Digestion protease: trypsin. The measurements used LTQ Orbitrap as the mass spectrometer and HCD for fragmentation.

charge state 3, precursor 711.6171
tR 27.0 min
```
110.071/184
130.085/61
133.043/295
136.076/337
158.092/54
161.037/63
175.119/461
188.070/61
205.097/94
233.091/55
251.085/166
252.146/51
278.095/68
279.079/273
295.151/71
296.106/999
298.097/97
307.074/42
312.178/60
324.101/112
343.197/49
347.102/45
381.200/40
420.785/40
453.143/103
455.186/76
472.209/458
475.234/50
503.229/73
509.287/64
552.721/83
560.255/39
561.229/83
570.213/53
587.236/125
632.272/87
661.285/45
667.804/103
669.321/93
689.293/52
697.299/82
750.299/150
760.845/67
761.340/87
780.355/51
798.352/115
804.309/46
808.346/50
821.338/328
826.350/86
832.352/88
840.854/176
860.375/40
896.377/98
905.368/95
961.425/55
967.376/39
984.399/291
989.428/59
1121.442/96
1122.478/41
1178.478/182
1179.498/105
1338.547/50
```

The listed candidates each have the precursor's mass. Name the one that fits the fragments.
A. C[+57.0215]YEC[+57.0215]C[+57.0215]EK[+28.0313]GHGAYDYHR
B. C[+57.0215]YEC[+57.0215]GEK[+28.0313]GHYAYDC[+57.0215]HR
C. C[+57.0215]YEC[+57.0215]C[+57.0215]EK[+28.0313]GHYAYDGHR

Choice B (C[+57.0215]YEC[+57.0215]GEK[+28.0313]GHYAYDC[+57.0215]HR). The matched b and y ions number 8 for A, 15 for B and 7 for C.

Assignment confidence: 0.90
Marked peaks:
110.07  imm. H
133.04  a1
136.08  imm. Y
158.09  y1-NH3
175.12  y1
295.15  y2-NH3
296.11  a2
298.10  int. C[+57.0215]H
312.18  y2
324.10  b2
343.20  int. GEK[+28.0313]
347.10  int. EC[+57.0215]G
453.14  b3
455.19  y3-NH3
472.21  y3
503.23  int. C[+57.0215]GEK[+28.0313]
552.72  y8-NH3²⁺
561.23  y8²⁺
570.21  y4-NH3
587.24  y4
667.80  y10²⁺
750.30  y5
760.85  y12²⁺
761.34  y12²⁺ iso1
804.31  y6-NH3
821.34  y6
840.85  y13²⁺
896.38  y14-H2O²⁺
905.37  y14²⁺
967.38  y7-NH3
984.40  y7
1178.48  y9